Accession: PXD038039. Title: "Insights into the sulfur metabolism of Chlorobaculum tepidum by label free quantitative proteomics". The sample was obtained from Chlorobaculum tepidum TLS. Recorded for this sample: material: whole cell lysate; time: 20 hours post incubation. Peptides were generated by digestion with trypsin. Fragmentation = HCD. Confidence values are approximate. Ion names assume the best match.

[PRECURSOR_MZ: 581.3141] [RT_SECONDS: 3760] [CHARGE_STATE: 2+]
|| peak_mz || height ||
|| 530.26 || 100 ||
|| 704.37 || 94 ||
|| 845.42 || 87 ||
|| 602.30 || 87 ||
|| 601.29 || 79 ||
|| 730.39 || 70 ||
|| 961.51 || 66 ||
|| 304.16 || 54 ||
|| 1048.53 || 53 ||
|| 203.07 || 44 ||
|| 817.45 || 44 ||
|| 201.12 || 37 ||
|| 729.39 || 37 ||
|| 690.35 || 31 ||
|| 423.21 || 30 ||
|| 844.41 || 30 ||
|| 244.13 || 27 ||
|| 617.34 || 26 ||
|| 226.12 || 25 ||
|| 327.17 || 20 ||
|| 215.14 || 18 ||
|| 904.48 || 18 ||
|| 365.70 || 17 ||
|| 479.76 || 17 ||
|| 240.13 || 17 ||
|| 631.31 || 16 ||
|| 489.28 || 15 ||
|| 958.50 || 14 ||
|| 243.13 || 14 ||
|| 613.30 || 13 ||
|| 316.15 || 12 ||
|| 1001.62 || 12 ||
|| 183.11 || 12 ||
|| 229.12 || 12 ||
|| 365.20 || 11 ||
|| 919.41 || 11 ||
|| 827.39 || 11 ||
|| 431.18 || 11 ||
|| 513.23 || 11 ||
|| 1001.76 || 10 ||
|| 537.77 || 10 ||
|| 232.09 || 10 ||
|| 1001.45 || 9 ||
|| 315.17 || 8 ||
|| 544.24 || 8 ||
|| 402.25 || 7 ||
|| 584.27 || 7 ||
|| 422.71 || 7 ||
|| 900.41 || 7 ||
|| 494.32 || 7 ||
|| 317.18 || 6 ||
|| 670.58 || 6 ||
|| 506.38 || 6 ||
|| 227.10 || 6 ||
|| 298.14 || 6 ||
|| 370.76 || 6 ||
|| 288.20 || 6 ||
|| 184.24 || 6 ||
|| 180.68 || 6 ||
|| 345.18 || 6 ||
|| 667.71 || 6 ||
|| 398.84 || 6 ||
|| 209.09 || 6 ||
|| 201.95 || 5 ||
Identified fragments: 288.20 (y2 +LR); 402.25 (y3 +N); 489.28 (y4 +S); 617.34 (y5 +Q); 704.37 (y6 +S); 817.45 (y7 +L); 904.48 (y8 +S); 961.51 (y9 +G); 1048.53 (y10 +S); 201.12 (b2 +LS); 345.18 (b4 +GS); 183.11 (b2-H2O); 240.13 (b3-H2O); 327.17 (b4-H2O); 317.18 (a4); 232.09 (internal SGS); 315.17 (internal SNL)
Leading candidate: LSGSLSQSNLR, very high, 99%
Theoretical neutral mass: 1160.6149 Da; Precursor error: -1.1 ppm; Bond coverage: 9 of 10; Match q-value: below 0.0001; Species: Chlorobaculum tepidum